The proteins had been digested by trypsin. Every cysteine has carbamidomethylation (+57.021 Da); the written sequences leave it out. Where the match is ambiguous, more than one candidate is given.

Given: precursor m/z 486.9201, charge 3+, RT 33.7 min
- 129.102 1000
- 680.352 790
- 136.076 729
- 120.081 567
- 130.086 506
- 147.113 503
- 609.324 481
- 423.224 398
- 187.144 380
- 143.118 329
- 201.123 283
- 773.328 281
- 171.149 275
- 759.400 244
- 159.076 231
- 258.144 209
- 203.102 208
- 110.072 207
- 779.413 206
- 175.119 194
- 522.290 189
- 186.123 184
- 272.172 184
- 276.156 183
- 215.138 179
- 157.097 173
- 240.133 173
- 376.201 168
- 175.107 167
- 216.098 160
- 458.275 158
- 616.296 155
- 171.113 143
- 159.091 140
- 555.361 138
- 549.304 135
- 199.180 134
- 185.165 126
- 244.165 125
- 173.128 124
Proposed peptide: TTGKEYVASVFEK
Assignment confidence: near certain
Formula: C66H103N15O22; Mass error: -1.2 ppm; Intensity explained: 54%; Cleavages seen: 6 of 12; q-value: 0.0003; Precursor neutral mass: 1457.738 Da
Labelled peaks:
- 129.102 1000 (y1-H2O)
- 680.352 790 (none)
- 136.076 729 (immonium Y)
- 120.081 567 (immonium F)
- 130.086 506 (y1-NH3)
- 147.113 503 (y1)
- 609.324 481 (y5)
- 423.224 398 (y3)
- 187.144 380 (none)
- 143.118 329 (VA-CO internal)
- 201.123 283 (none)
- 773.328 281 (none)
- 171.149 275 (none)
- 759.400 244 (none)
- 159.076 231 (TG internal)
- 258.144 209 (y2-H2O)
- 203.102 208 (b2)
- 110.072 207 (none)
- 779.413 206 (none)
- 175.119 194 (none)
- 522.290 189 (y4)
- 186.123 184 (GK internal)
- 272.172 184 (none)
- 276.156 183 (y2)
- 215.138 179 (none)
- 157.097 173 (none)
- 240.133 173 (none)
- 376.201 168 (none)
- 175.107 167 (a2)
- 216.098 160 (none)
- 458.275 158 (none)
- 616.296 155 (none)
- 171.113 143 (VA internal)
- 159.091 140 (none)
- 555.361 138 (none)
- 549.304 135 (none)
- 199.180 134 (none)
- 185.165 126 (none)
- 244.165 125 (none)
- 173.128 124 (none)